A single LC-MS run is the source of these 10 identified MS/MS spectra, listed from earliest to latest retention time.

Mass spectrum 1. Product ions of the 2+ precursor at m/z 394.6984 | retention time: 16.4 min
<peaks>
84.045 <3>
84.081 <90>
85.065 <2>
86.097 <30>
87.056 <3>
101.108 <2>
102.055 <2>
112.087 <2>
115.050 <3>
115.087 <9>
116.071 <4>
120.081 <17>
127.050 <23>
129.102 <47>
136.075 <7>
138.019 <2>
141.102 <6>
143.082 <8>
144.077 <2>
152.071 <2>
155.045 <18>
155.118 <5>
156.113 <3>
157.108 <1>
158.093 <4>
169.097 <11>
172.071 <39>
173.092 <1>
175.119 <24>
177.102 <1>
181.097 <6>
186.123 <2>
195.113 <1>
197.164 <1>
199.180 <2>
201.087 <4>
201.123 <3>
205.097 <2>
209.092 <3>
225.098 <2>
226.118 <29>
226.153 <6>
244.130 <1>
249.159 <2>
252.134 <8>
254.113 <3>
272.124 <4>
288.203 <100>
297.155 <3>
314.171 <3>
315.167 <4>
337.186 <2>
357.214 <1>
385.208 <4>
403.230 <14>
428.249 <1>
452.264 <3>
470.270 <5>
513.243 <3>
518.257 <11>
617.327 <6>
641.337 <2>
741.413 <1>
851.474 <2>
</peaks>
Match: GNVDDIR - almost certain
Molecular formula: C31H53N11O13
Source protein: Nucleotide sugar dehydrogenase family protein (BG04_3410, A0A0B6ADF6)
Organism: Priestia megaterium
Residues whose order the peaks leave open: G1-N2
Peak identities:
288.203  y2
172.071  b2
86.097  immonium L/I
175.119  y1
155.045  b2-17
403.230  y3
518.257  y4
617.327  y5
158.093  y1-17
254.113  b3-17
87.056  immonium N
144.077  a2
112.087  immonium R-17
157.108  y1-18

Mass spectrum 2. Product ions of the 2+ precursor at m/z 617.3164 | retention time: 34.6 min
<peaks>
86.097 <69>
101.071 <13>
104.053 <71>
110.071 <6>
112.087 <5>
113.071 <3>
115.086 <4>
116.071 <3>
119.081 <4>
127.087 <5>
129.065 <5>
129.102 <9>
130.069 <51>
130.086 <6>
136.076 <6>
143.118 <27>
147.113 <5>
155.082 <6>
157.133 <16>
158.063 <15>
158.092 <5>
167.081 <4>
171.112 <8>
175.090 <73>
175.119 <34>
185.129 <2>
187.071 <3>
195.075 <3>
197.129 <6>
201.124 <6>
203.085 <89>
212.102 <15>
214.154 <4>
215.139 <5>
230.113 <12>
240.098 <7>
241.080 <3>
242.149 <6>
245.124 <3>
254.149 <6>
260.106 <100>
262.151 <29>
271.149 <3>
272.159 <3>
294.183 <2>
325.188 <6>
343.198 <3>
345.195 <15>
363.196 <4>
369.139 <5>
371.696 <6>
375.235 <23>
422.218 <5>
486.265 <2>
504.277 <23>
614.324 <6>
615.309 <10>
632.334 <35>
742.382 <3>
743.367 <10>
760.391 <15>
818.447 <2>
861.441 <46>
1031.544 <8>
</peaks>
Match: MAGLTQQELSR - almost certain
Molecular formula: C50H88N16O18S
Source protein: Helix-turn-helix family protein (BG04_4263, A0A0B6ATJ7)
Organism: Priestia megaterium
Residues whose order the peaks leave open: M1-A2
Peak identities:
260.106  b3
203.085  b2
175.090  a2
104.053  immonium M
86.097  immonium L/I
861.441  y7
632.334  y5
175.119  y1
262.151  y2
143.118  internal-GL-28
375.235  y3
504.277  y4
212.102  internal-TQ-18
760.391  y6
101.071  immonium Q
230.113  internal-TQ
743.367  y6-17
615.309  y5-17
171.112  internal-GL
1031.544  y9
614.324  y5-18
254.149  internal-GLT-18
325.188  internal-LTQ-18
242.149  internal-AGL
371.696  y6-18(2+)
197.129  internal-LT-18
201.124  internal-LS
215.139  internal-LT
112.087  immonium R-17
422.218  y7-18(2+)
129.065  internal-AG
158.092  y1-17
272.159  internal-GLT
245.124  y2-17
343.198  internal-LTQ
742.382  y6-18
486.265  y4-18

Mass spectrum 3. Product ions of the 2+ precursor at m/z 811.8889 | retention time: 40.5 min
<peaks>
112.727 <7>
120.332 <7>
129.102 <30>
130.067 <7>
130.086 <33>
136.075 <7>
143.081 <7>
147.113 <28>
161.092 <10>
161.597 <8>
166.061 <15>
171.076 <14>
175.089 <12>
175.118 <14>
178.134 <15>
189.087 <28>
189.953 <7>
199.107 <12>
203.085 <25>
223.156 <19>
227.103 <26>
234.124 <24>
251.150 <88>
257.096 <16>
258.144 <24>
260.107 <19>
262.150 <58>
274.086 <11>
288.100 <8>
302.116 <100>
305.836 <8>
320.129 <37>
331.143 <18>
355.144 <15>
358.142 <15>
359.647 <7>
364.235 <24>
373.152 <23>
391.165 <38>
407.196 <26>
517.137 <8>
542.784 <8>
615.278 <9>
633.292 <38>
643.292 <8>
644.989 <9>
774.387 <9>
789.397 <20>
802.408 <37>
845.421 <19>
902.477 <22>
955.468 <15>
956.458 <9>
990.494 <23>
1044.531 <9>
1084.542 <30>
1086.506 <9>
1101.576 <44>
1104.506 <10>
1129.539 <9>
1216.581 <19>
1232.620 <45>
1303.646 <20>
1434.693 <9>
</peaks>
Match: STMAMQALRPEMEK - almost certain
Molecular formula: C66H115N19O22S3
Source protein: Membrane protein insertase YidC (yidC, A0A0B6AXS9)
Organism: Priestia megaterium
Residues whose order the peaks leave open: S1-T2, Q6-A7, P10-E11, M12-E13
Peak identities:
302.116  b3-18
1232.620  y10
1101.576  y9
391.165  b4
633.292  y5
320.129  b3
130.086  y1-17
1084.542  y9-17
129.102  y1-18
147.113  y1
189.087  b2
227.103  internal-PE
407.196  y3
203.085  internal-MA
258.144  y2-18
373.152  b4-18
990.494  b9
902.477  y7
789.397  y6
1303.646  y11
1216.581  b11
260.107  internal-MQ
331.143  internal-AMQ
358.142  internal-PEM
171.076  b2-18
199.107  internal-PE-28
175.089  internal-MA-28
161.092  a2
1434.693  y12
615.278  y5-18
542.784  y9-17(2+)

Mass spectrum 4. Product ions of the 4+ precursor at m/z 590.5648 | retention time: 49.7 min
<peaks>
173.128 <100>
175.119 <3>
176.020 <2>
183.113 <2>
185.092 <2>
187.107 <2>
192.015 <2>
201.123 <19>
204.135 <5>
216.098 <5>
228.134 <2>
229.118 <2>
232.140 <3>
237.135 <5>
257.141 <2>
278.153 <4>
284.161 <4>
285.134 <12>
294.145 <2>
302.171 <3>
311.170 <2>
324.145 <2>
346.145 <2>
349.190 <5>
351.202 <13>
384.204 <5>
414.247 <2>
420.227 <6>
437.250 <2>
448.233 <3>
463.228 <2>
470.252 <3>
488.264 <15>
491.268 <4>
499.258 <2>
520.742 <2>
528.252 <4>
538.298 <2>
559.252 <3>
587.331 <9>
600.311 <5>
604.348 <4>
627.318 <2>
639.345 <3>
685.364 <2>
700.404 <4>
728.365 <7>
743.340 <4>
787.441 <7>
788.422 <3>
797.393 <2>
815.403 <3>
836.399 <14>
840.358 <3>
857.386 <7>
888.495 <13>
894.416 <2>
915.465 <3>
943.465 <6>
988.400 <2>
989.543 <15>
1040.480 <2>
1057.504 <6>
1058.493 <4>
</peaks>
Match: TVTVGRGEQSQNLTTSIVHFGK - highly likely
Molecular formula: C101H167N31O34
Source protein: FeS assembly protein SufD (sufD, A0A0B6AN83)
Organism: Priestia megaterium
Residues whose order the peaks leave open: T1-V2, V4-L13, S16-I17, G21-K22
Peak identities:
173.128  a2
201.123  b2
989.543  y9
488.264  y4
888.495  y8
351.202  y3
285.134  internal-HF
587.331  y5
787.441  y7
204.135  y2
384.204  internal-VHF
237.135  internal-VH
216.098  internal-QS
284.161  b3-18
302.171  b3
470.252  y4-18
499.258  b10-18(2+)
187.107  y2-17
228.134  internal-NL
437.250  internal-SIVH
183.113  b2-18
257.141  internal-HF-28
414.247  internal-TVGR

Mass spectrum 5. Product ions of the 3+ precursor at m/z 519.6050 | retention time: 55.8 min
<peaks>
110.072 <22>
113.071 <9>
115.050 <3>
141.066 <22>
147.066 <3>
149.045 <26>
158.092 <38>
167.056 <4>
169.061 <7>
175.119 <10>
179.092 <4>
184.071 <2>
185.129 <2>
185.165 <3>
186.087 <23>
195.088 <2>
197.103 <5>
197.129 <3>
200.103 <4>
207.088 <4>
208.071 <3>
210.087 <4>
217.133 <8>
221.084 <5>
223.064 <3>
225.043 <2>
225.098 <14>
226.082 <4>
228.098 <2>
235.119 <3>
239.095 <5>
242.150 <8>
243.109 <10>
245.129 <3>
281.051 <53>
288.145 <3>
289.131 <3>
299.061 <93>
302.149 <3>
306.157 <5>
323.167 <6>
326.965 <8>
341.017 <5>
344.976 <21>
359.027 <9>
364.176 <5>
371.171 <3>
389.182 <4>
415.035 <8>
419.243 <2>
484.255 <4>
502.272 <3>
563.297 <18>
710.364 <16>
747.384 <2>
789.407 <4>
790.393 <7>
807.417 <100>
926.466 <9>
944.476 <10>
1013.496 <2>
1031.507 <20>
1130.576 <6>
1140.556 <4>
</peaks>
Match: NAGALVSHPFGSIMR - almost certain
Molecular formula: C68H109N21O19S
Source protein: carbonic anhydrase (BG04_1864, A0A0B6ANY1)
Organism: Priestia megaterium
Residues whose order the peaks leave open: N1-A2, A4-L5, G11-S12
Peak identities:
807.417  y7
158.092  a2
186.087  b2
110.072  immonium H
1031.507  y9
563.297  y5
710.364  y6
225.098  b3-18
175.119  y1
944.476  y8
243.109  b3
926.466  y8-18
242.150  internal-GAL
169.061  b2-17
790.393  y7-17
1130.576  y10
306.157  y2
200.103  internal-AGA
789.407  y7-18
389.182  internal-PFGS
226.082  b3-17
302.149  internal-PFG
245.129  y4-17(2+)
235.119  internal-HP
289.131  y2-17
1013.496  y9-18
185.129  internal-AL
419.243  y3

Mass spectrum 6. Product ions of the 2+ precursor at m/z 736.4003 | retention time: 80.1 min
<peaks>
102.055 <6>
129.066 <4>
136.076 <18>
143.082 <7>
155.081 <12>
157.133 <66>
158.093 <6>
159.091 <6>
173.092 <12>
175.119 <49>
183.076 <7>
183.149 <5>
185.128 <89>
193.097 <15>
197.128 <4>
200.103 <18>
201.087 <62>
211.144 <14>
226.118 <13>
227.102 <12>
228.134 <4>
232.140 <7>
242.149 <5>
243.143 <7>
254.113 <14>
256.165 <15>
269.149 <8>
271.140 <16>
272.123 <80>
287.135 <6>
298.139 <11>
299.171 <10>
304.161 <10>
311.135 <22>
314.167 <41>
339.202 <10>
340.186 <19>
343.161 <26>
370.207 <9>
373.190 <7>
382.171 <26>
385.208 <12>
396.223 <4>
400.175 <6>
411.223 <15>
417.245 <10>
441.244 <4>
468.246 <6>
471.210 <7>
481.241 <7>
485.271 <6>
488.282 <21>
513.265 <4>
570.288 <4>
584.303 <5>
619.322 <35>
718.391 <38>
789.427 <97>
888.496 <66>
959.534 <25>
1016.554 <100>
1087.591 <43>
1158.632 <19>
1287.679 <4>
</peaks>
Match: IAEAAGAVAVMALER - almost certain
Molecular formula: C63H110N18O20S
Source protein: Pyridoxal 5'-phosphate synthase subunit PdxS (pdxS, A0A0B6AXH3)
Organism: Priestia megaterium
Residues whose order the peaks leave open: I1-A2
Peak identities:
1016.554  y10
789.427  y7
185.128  b2
272.123  internal-AEA
888.496  y8
157.133  a2
201.087  internal-AE
175.119  y1
1087.591  y11
314.167  b3
718.391  y6
619.322  y5
343.161  internal-AEAA
959.534  y9
488.282  y4
1158.632  y12
200.103  internal-AAG
271.140  internal-AAGA
254.113  internal-AEA-18
173.092  internal-AE-28
385.208  b4
417.245  y3
299.171  internal-AGAV
304.161  y2
143.082  internal-AA
373.190  internal-AVMA
183.076  internal-AE-18
102.055  immonium E
485.271  a6
158.093  y1-17
287.135  y2-17
242.149  internal-AVA
584.303  b7
129.066  internal-AG
228.134  internal-GAV
1287.679  y13
513.265  b6

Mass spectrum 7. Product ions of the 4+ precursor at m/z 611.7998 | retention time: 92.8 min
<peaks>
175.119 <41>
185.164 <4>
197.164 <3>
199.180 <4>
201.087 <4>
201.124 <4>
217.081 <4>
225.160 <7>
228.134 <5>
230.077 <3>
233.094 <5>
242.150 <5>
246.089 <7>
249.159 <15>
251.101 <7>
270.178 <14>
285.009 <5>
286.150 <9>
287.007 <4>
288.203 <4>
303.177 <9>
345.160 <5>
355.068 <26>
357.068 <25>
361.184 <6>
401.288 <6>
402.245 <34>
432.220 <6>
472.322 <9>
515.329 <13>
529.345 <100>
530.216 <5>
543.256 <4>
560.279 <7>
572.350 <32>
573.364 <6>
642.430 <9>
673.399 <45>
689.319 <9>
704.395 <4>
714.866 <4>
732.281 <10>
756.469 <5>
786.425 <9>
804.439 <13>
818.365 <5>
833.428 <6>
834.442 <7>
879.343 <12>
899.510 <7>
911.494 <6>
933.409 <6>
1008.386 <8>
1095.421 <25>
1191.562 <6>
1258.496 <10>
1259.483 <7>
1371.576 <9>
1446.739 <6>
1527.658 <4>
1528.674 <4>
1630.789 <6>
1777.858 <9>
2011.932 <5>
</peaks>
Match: GVIYSEFSDREEDIMTGIVQR - almost certain
Molecular formula: C105H166N28O37S
Source protein: Transcription termination/antitermination protein NusA (nusA, A0A0B6AQV5)
Organism: Priestia megaterium
Residues whose order the peaks leave open: G1-I3, S5-D9, R10-D13
Peak identities:
673.399  y6
175.119  y1
402.245  y3
572.350  y5
270.178  b3
515.329  y4
804.439  y7
786.425  y7-18
1777.858  y15-18
286.150  y2-17
303.177  y2
899.510  y8-18
1446.739  y12
1630.789  y14-18
2011.932  y17
530.216  internal-DREE
714.866  y12-18(2+)
1528.674  b13 iso1
1527.658  b13
Another precursor seems to contribute: MNVIETVINEEQAGER, 3+, precursor 611.30. Ions: b2 246.089, b3 345.160, y3 361.184, y4 432.220, y5 560.279, y6 689.319, y7 818.365

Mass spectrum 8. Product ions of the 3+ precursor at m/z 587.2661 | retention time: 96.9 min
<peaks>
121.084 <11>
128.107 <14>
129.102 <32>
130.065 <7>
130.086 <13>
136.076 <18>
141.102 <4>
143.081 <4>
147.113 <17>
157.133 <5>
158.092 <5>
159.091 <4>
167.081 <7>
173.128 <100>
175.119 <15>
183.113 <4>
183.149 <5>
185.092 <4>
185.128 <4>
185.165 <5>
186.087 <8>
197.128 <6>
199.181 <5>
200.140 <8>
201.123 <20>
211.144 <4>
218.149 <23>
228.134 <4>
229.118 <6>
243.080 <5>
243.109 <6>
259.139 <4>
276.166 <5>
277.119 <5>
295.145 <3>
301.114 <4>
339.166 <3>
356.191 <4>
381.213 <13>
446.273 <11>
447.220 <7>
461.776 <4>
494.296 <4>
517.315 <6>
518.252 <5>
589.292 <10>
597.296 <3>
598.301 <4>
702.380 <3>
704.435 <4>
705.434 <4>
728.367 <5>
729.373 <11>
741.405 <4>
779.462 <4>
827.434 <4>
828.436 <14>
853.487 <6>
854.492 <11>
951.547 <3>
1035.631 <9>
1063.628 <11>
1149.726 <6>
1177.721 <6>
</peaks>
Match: EMSDFFEATLAAGGDAK - highly likely
Molecular formula: C76H114N18O28S
Source protein: Aspartyl/glutamyl-tRNA(Asn/Gln) amidotransferase subunit B (gatB, A0A0B6AYD2)
Organism: Priestia megaterium
Residues whose order the peaks leave open: E1-T9, G13-D15
Peak identities:
129.102  y1-18
218.149  y2
201.123  y2-17
147.113  y1
130.086  y1-17
589.292  y7
200.140  y2-18
447.220  y5
243.080  b2-18
518.252  y6
702.380  y8

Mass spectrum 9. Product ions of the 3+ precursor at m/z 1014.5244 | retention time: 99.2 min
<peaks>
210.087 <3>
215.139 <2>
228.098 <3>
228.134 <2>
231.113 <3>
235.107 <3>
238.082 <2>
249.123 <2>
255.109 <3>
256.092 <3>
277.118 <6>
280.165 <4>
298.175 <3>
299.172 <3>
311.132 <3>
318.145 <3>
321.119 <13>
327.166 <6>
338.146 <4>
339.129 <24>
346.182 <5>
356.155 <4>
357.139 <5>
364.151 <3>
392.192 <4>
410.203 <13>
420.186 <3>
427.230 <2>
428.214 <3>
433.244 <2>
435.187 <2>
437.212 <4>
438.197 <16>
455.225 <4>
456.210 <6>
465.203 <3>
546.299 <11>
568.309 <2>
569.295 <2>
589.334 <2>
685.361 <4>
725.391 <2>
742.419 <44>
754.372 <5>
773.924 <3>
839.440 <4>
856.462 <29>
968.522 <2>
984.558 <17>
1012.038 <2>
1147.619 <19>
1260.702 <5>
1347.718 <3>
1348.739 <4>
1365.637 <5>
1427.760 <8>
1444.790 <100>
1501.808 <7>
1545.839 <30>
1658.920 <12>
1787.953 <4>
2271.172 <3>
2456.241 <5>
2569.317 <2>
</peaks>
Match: QGSTVLGEFTSFEITPSLYKNPVSINGR - almost certain
Molecular formula: C136H213N35O44
Source protein: Amidase enhancer domain protein (lytB, A0A0B6AHN6)
Organism: Priestia megaterium
Residues whose order the peaks leave open: Q1-V5, G7-F12, P16-S17, P22-V23, S24-I25, N26-R28
Peak identities:
1444.790  y13
742.419  y7
1545.839  y14
856.462  y8
1147.619  y10
984.558  y9
1658.920  y15
546.299  y5
1427.760  y13-17
277.118  internal-EF
456.210  b5-17
346.182  y3
754.372  b8-18
2456.241  y22
357.139  b4-17
1365.637  b13-18
1260.702  y11
356.155  b4-18
280.165  internal-PSL-18
455.225  b5-18
1787.953  y16
839.440  y8-17
256.092  b3-17
231.113  internal-FT-18
235.107  internal-SF
364.151  internal-SFE
298.175  internal-PSL
255.109  b3-18
589.334  internal-PSLYK
249.123  internal-FT
725.391  y7-17
569.295  b6-17
568.309  b6-18
2569.317  y23
228.134  internal-IN
435.187  internal-GEFT
215.139  internal-IT

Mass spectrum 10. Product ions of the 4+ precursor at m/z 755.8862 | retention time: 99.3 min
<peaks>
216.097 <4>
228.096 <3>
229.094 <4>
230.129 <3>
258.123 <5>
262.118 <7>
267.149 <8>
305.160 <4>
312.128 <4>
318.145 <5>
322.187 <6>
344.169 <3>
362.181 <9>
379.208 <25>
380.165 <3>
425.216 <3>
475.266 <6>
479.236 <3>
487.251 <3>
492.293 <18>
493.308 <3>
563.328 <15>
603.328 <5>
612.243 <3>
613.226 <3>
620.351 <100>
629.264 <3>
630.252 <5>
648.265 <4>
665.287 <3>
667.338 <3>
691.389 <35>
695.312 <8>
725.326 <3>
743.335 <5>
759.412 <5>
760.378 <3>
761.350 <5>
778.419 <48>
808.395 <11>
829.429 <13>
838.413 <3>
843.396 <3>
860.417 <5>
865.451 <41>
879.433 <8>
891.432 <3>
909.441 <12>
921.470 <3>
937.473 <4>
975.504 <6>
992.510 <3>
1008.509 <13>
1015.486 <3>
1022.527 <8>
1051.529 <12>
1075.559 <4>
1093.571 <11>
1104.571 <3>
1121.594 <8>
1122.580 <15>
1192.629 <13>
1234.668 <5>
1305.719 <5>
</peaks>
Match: STFNNTIVTITDVHGNAIAWSSAGALGFR - highly likely
Molecular formula: C134H206N38O42
Source protein: Small ribosomal subunit protein uS11 (rpsK, A0A0B6ASZ0)
Organism: Priestia megaterium
Residues whose order the peaks leave open: S1-T6, I7-T11, D12-A19, F28-R29
Peak identities:
620.351  y6
778.419  y8
865.451  y9
691.389  y7
379.208  y3
492.293  y4
563.328  y5
1192.629  b11
1051.529  y10
362.181  y3-17
262.118  internal-FN
475.266  y4-17
322.187  y2
318.145  b3-18
761.350  b7-17
860.417  b8-17
258.123  internal-AW
603.328  y6-17
648.265  b6-17
305.160  y2-17
216.097  internal-NT
229.094  internal-NN
230.129  internal-AW-28
665.287  b6
380.165  internal-HGNA

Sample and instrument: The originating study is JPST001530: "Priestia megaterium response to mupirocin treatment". The biological source of the sample is Priestia megaterium NBRC 15308 = ATCC 14581. The sample: strain: NBRC 15308 (ATCC 14581). enzyme=trypsin. The instrument was Q Exactive.